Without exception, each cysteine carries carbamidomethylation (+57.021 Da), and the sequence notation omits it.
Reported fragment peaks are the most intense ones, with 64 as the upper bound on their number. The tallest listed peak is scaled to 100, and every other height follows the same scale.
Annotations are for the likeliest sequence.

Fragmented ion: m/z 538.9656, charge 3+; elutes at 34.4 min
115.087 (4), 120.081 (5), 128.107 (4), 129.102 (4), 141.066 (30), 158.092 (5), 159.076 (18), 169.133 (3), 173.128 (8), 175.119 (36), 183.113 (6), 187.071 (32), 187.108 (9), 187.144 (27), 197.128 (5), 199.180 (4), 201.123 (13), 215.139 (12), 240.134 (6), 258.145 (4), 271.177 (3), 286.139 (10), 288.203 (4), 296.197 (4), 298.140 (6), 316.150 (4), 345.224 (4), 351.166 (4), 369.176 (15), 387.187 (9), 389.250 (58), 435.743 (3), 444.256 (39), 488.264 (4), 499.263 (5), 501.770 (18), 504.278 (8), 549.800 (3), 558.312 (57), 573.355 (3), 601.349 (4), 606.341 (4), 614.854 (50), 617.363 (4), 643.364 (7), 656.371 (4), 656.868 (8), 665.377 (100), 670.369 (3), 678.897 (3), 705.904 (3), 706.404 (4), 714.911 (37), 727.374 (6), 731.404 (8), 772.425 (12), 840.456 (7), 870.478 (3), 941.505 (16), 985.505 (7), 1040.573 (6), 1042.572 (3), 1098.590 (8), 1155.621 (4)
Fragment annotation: 665.377 (y11++) | 389.250 (y3) | 558.312 (y9++) | 614.854 (y10++) | 444.256 (y7++) | 714.911 (y12++) | 175.119 (y1) | 187.071 (b2) | 187.144 (internal-TI-CO) | 159.076 (a2) | 501.770 (y8++) | 369.176 (b4-H2O) | 201.123 (internal-VT) | 215.139 (internal-TI) | 772.425 (y13++) | 286.139 (b3) | 387.187 (b4) | 731.404 (y6) | 1098.590 (y9-NH3) | 656.868 (y11-NH3++) | 173.128 (internal-VT-CO) | 504.278 (y4) | 985.505 (y8-NH3) | 298.140 (internal-DVT-H2O) | 183.113 (internal-VT-H2O) | 499.263 (internal-LDRN) | 158.092 (y1-NH3) | 197.128 (internal-TI-H2O) | 258.145 (a3) | 706.404 (y12-NH3++) | 316.150 (internal-DVT) | 288.203 (y2) | 656.371 (y11-H2O++) | 617.363 (y5) | 606.341 (y10-NH3++) | 549.800 (y9-NH3++) | 870.478 (y7-NH3) | 705.904 (y12-H2O++) | 271.177 (y2-NH3) | 435.743 (y7-NH3++)
Assignment: ADVTILDRNLDTLR (high, 99%)
Modified residues: none
Calculated monoisotopic mass: 1613.8737 Da
Precursor error: +0.8 ppm
Source protein: Alanine dehydrogenase (aladh, B6ENN0)
Location: 192-205
Measured neutral mass: 1613.875 Da
Order not fixed by the main ion series: none

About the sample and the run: The biological material was derived from Aliivibrio salmonicida LFI1238. The study tests whether the fish pathogen Aliivibrio salmonicida LFI1238 can degrade and use chitin despite gene decay in its chitinolytic pathway. Proteomics was done on cultures grown on beta-chitin as the sole carbon source, split into supernatant, cell pellet and substrate-bound fractions, to detect the chitinase and lytic polysaccharide monooxygenases. Experimental condition: strain: LFI1238; medium: minimal medium with 1% beta-chitin as sole carbon source; time: mid-exponential phase. Enzymatic digestion was performed using trypsin. Peptides were fragmented with HCD and the spectra were recorded on Q Exactive.